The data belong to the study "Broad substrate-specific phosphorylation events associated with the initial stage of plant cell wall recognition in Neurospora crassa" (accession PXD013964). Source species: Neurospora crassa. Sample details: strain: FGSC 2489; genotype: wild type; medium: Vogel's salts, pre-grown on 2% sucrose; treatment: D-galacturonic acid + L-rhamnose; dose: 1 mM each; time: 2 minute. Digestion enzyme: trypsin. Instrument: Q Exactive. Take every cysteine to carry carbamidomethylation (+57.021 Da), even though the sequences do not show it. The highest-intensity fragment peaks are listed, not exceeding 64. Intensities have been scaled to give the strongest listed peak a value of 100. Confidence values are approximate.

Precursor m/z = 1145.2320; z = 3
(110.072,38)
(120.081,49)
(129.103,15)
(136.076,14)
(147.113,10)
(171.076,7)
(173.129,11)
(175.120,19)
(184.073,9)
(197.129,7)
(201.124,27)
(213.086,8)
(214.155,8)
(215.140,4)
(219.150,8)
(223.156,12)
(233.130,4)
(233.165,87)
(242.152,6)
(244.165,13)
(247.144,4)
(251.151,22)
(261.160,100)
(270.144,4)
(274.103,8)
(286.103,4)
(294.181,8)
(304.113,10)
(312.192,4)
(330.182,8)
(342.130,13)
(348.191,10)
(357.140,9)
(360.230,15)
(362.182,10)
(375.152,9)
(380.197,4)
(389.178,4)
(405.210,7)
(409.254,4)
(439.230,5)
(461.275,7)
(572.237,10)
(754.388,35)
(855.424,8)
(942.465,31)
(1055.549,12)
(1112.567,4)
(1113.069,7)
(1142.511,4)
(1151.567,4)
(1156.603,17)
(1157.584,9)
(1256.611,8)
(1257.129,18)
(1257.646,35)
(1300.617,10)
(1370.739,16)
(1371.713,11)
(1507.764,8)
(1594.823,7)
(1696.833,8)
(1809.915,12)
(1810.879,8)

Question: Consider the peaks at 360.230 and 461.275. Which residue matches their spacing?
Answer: For a gap of 101.045, the match is threonine (T), with residue mass 101.048.

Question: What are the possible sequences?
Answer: LFVTSDATSPDEFTINTSHLTTISTPAFTYR - very strong

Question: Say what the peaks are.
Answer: y1 175.120, y3 439.230, y6 754.388, y7 855.424, y8 942.465, y9 1055.549, y10 1156.603, y11 1257.646, y12 1370.739, y13 1507.764, y14 1594.823, y16 1809.915, y22^2 1256.611, b2 261.160, b3 360.230, b4 461.275, a2 233.165, int VT-CO 173.129, int TI-H2O 197.129, int VT 201.124, int PD 213.086, int TI 215.140, int FV-CO 219.150, int HL-CO 223.156, int FV 247.144, int HL 251.151, int TPA 270.144, int SDA 274.103, int TSD-H2O 286.103, int TSD 304.113, int FVT-H2O 330.182, int PDE 342.130, int FVT 348.191, int TSDA 375.152, immonium H 110.072, immonium F 120.081, immonium Y 136.076

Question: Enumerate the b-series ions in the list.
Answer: b2, b3 and b4.

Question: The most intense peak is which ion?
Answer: m/z 261.160: b2, the first 2 residues (LF), charge 1+.

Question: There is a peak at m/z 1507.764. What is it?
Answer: The annotation at m/z 1507.764 is y13, which stands for the last 13 residues (HLTTISTPAFTYR), charge 1+.

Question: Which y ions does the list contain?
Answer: y1, y3, y6, y7, y8, y9, y10, y11, y12, y13, y14, y16 and y22.